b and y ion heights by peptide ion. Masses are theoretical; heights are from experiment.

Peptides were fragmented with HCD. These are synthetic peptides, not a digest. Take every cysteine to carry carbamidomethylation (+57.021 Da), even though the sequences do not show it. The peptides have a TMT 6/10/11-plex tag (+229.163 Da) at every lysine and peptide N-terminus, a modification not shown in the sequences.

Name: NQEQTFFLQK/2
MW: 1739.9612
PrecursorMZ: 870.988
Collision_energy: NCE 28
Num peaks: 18
344.213 53 b1
376.276 100 y1
472.272 36 b2
504.334 77 y2
601.314 57 b3
617.418 47 y3
729.373 42 b4
764.487 50 y4
830.421 35 b5
911.555 38 y5
977.489 37 b6
1012.603 28 y6
1124.557 29 b7
1140.661 28 y7
1237.641 31 b8
1269.704 16 y8
1365.700 18 b9
1397.763 10 y9

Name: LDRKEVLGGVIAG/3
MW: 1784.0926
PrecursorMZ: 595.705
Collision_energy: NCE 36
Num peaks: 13
147.076 27 y2
260.160 4 y3
343.254 1 b1
458.281 4 b2
550.845 7 b5^2
586.366 2 y10^2
600.379 4 b6^2
656.921 5 b7^2
664.417 1 y11^2
685.424 10 y8
713.943 95 b9^2
763.477 100 b10^2
820.019 23 b11^2

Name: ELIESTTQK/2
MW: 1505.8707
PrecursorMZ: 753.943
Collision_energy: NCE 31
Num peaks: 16
359.213 100 b1
376.276 59 y1
472.297 87 b2
504.334 29 y2
585.381 94 b3
605.382 32 y3
706.430 25 y4
714.424 87 b4
793.462 86 y5
801.456 25 b5
902.503 15 b6
922.504 96 y6
1003.551 13 b7
1035.588 74 y7
1131.609 22 b8
1148.672 58 y8

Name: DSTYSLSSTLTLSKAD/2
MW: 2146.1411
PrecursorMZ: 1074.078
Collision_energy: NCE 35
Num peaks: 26
345.197 85 b1
432.229 51 b2
533.277 81 b3
562.340 47 y3
649.372 96 y4
696.340 74 b4
762.456 50 y5
783.372 100 b5
863.504 60 y6
896.456 58 b6
972.041 64 b14^2
976.588 28 y7
983.488 52 b7
1007.559 48 b15^2
1070.520 21 b8
1077.635 22 y8
1164.667 28 y9
1171.568 21 b9
1251.699 48 y10
1284.652 16 b10
1364.783 15 y11
1385.700 20 b11
1451.815 24 y12
1498.784 13 b12
1585.816 7 b13
1715.927 7 y14

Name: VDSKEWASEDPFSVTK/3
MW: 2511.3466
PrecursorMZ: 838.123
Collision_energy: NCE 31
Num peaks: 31
329.239 3 b1
376.276 8 y1
444.266 7 b2
444.781 1 b4^2
454.276 5 y6^2
477.323 10 y2
509.303 7 b5^2
576.392 5 y3
602.342 7 b6^2
637.861 11 b7^2
663.424 8 y4
681.377 6 b8^2
745.898 11 b9^2
803.412 100 b10^2
810.492 4 y5
851.938 2 b11^2
907.545 52 y6
925.472 6 b12^2
968.988 3 b13^2
1017.598 1 b5
1018.522 3 b14^2
1022.572 5 y7
1035.051 9 y14^2
1069.046 1 b15^2
1092.565 4 y15^2
1151.615 2 y8
1238.647 4 y9
1309.684 2 y10
1490.789 1 b9
1495.763 1 y11
1605.816 4 b10

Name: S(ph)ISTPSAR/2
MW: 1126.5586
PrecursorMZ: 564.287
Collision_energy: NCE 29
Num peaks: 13
175.119 70 y1
246.156 7 y2
333.188 7 y3
397.169 59 b1
430.241 100 y4
510.253 8 b2
531.289 45 y5
597.285 6 b3
618.321 40 y6
698.332 14 b4
731.405 58 y7
882.417 4 b6
953.454 7 b7

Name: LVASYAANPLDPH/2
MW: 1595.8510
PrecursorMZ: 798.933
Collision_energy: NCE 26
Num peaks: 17
156.077 12 y1
253.130 100 y2
343.254 3 b1
368.156 7 y3
442.323 3 b2
513.360 3 b3
578.293 12 y5
600.392 3 b4
692.336 2 y6
763.455 5 b5
834.492 6 b6
905.529 10 b7
1019.572 26 b8
1116.625 1 b9
1229.709 6 b10
1254.611 1 y12
1344.736 53 b11

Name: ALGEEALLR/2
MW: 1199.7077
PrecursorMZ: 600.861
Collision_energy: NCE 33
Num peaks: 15
175.119 15 y1
288.203 1 y2
301.207 7 b1
414.291 4 b2
471.313 2 b3
472.324 9 y4
600.355 21 b4
601.367 100 y5
729.398 11 b5
730.409 1 y6
787.431 6 y7
800.435 16 b6
900.515 7 y8
913.519 15 b7
1026.603 6 b8